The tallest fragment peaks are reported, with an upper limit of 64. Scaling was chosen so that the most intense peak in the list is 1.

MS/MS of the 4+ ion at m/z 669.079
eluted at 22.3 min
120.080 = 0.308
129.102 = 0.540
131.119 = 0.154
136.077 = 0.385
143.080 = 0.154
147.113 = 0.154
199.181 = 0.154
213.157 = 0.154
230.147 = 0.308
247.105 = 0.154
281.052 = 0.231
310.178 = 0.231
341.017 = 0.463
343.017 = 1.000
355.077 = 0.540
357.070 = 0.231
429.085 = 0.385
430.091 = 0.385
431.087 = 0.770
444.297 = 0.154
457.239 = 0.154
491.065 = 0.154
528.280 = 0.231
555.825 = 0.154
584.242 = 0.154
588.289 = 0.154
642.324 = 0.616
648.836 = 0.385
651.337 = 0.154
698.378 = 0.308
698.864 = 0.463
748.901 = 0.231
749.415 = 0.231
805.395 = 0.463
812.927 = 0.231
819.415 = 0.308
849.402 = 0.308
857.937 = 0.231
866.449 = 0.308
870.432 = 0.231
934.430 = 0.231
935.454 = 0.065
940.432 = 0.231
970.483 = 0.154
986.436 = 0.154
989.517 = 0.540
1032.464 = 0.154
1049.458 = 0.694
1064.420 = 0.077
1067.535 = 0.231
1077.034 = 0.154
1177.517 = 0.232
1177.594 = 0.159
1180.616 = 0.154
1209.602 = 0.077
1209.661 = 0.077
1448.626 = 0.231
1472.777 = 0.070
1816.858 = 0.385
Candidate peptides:
  TKPLWTRNPSDVTQDEYNAFYK (confidence 99%)
Chemical formula: C121H177N31O38
Theoretical neutral mass: 2672.2871 Da
Intensity explained: 36%
Bonds covered: 12 of 21
Measured neutral mass: 2672.287 Da
Annotation: immonium F (120.080) | y1-H2O (129.102) | immonium Y (136.077) | y1 (147.113) | b2 (230.147) | y2 (310.178) | y3 (457.239) | y4 (528.280) | y5 (642.324) | b11++ (648.836) | b12++ (698.378) | b13++ (748.901) | y6 (805.395) | b14++ (812.927) | b15++ (870.432) | y7 (934.430) | y8 (1049.458) | y9 (1177.517)

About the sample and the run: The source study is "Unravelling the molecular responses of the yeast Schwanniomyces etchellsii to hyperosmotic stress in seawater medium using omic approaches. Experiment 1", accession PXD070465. Proteolysis was carried out with trypsin. The peptides were measured on TripleTOF 6600+.